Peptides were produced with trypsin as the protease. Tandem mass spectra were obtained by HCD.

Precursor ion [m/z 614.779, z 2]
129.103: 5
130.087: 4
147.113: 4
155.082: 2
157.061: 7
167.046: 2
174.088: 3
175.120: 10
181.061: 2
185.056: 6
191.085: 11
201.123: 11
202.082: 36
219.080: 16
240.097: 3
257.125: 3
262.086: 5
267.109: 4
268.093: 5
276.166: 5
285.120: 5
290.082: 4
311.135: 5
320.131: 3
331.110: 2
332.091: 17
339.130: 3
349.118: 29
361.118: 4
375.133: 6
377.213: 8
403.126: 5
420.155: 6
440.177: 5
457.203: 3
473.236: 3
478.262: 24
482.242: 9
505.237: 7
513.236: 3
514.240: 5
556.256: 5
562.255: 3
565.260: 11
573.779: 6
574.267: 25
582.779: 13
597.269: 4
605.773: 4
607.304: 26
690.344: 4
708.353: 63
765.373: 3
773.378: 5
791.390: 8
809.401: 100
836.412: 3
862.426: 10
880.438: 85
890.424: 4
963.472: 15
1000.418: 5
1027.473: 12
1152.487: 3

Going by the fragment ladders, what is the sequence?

For precursor m/z 614.779 and charge 2+: neutral mass 1227.543 Da.

y ladder, read from the C-terminal end, beginning with water plus a proton (19.018):
y1 175.120: +156.102 = R
y2 276.166: +101.046 = T
y3 377.213: +101.047 = T
y4 478.262: +101.049 = T
y5 607.304: +129.042 = E
y6 708.353: +101.049 = T
y7 809.401: +101.048 = T
y8 880.438: +71.037 = A
y9 1027.473: +147.035 = M(+15.99)
Gap from the last y ion to MH+: 201.08 = maybe N + S; order not shown

b-ion series, N-terminus onward, starting at 1.007 (a proton):
b2 202.082: +201.075 = maybe N + S; order not shown
b3 349.118: +147.036 = M(+15.99)
b4 420.155: +71.037 = A

From these steps alone: (201.075 Da)M[+15.9949]ATTETTTR.

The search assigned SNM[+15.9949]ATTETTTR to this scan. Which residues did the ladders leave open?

Gap 201.075 -> SN (201.075)
Its calculated mass is 1227.540 Da, and the precursor gives 1227.543.

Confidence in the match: 0.99
Marked peaks: {"809.40": "y7", "880.44": "y8", "708.35": "y6", "202.08": "b2", "349.12": "b3", "607.30": "y5", "478.26": "y4", "332.09": "b3-NH3", "219.08": "internal-M[+15.9949]A", "963.47": "y9-CH4SO", "582.78": "precursor-CH4SO^2", "1027.47": "y9", "191.09": "internal-M[+15.9949]A-CO", "175.12": "y1", "862.43": "y8-H2O", "482.24": "y9-CH4SO^2", "791.39": "y7-H2O", "377.21": "y3", "505.24": "y9-H2O^2", "420.16": "b4", "185.06": "b2-NH3", "403.13": "b4-NH3", "285.12": "b3-CH4SO", "276.17": "y2", "262.09": "internal-NM[+15.9949]", "514.24": "y9^2", "690.34": "y6-H2O", "605.77": "precursor-H2O^2", "174.09": "a2", "562.26": "y10-H2O^2", "457.20": "b5-CH4SO", "331.11": "b3-H2O"}